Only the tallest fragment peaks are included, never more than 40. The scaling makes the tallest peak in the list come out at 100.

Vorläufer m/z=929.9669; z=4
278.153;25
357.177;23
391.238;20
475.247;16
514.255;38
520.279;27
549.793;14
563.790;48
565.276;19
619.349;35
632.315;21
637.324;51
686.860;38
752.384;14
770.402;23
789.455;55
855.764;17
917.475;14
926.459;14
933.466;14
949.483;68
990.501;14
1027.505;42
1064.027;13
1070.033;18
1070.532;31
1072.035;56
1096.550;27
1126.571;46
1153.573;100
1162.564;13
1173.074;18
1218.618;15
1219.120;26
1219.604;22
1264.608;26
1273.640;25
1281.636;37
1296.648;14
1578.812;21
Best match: IENPKTSQEVFVMAPHSKDPSIQGFC(+57.02)GIVEIMK - 0.99
Modified residues: carbamidomethylation on C26
Elemental formula: C164H262N42O50S3
Theoretical neutral mass: 3715.8412 Da
Mass error: -0.7 ppm
Matched intensity: 87%
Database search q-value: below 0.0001
Neutral mass: 3715.838 Da
Order not fixed by the main ion series: I1-N3, P4-S7, Q8-E9, P15-D19, P20-I22, G27-I28, M32-K33
Peak labels: 278.15 (y2), 357.18 (b3), 391.24 (y3), 475.25 (y8++), 514.26 (b9++), 520.28 (y4), 563.79 (b10++), 565.28 (internal PHSKD), 619.35 (y5), 632.32 (y11-H2O++), 637.32 (b11++), 686.86 (b12++), 752.38 (b13++), 770.40 (b7), 789.46 (y7), 949.48 (y8), 1027.51 (b9), 1070.03 (b19++), 1070.53 (b19++ isotope), 1072.04 (y19++), 1096.55 (y9), 1126.57 (b10), 1153.57 (y10), 1173.07 (y21++), 1218.62 (b22++), 1219.12 (b22++ isotope), 1264.61 (y11-NH3), 1273.64 (b11), 1281.64 (y11), 1578.81 (y14)

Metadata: The specimen is from Nematostella vectensis. The digest was prepared with trypsin. Spectra from Q Exactive, fragmentation method HCD.